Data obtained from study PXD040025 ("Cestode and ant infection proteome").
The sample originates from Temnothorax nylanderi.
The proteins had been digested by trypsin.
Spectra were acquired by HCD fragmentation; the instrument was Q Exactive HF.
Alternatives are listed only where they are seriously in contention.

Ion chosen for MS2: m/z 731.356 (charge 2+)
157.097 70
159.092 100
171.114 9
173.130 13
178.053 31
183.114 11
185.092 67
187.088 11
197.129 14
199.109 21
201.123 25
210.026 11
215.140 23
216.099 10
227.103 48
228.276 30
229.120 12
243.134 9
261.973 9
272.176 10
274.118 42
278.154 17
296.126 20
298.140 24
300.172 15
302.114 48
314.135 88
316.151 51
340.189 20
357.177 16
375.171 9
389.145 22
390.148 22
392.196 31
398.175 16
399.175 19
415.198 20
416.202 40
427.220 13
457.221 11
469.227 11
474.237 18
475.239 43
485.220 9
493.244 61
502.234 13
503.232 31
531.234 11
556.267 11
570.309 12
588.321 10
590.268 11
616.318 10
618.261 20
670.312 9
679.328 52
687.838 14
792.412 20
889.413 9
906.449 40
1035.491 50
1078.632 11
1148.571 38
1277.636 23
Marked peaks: 278.154 [y2], 392.196 [y3], 493.244 [y4], 679.328 [y5], 792.412 [y6], 906.449 [y7], 1035.491 [y8], 1148.571 [y9], 1277.636 [y10], 687.838 [y11^2], 185.092 [b2], 314.135 [b3], 427.220 [b4], 556.267 [b5], 670.312 [b6], 375.171 [y3-NH3], 475.239 [y4-H2O], 889.413 [y7-NH3], 296.126 [b3-H2O], 157.097 [a2], 199.109 [int. PE-CO], 215.140 [int. EL-CO], 216.099 [int. TN], 227.103 [int. PE], 243.134 [int. EL], 272.176 [int. LW-CO], 300.172 [int. LW], 340.189 [int. PEL], 357.177 [int. LEN], 469.227 [int. PELE], 159.092 [immonium W]
Rank 1: SPELENLWTNMK - 0.99
Monoisotopic mass: 1460.6970 Da
Share of listed intensity explained: 60%
Bonds covered: 10 of 11
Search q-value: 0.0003
Measured neutral mass: 1460.697 Da